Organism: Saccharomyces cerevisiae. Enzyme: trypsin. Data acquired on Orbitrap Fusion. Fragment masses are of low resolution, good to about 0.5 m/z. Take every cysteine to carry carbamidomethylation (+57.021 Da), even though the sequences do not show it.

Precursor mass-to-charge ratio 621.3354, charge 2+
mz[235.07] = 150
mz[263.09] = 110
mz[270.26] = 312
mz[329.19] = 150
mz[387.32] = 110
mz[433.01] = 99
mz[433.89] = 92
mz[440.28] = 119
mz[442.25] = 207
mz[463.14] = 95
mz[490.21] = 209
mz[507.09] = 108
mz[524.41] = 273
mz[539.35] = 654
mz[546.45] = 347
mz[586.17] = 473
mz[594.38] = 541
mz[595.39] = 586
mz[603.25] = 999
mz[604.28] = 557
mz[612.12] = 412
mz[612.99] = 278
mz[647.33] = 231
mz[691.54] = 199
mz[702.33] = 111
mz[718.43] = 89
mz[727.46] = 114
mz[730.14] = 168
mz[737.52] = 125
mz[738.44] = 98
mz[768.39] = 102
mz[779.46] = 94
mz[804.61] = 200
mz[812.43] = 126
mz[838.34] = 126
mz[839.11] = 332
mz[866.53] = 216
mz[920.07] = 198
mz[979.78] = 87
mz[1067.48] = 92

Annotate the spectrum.
y3+ at 387.32; y4+ at 524.41; y6+ at 737.52; y7+ at 866.53; y8+ at 979.78; b2+ at 263.09; b6+ at 718.43; b9+ at 1067.48; b7-NH3+ at 838.34; a2+ at 235.07; precursor-H2O++ at 612.12

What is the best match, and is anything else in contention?
DFIENVHLVR
Estimated confidence: 99%
Other possibilities: none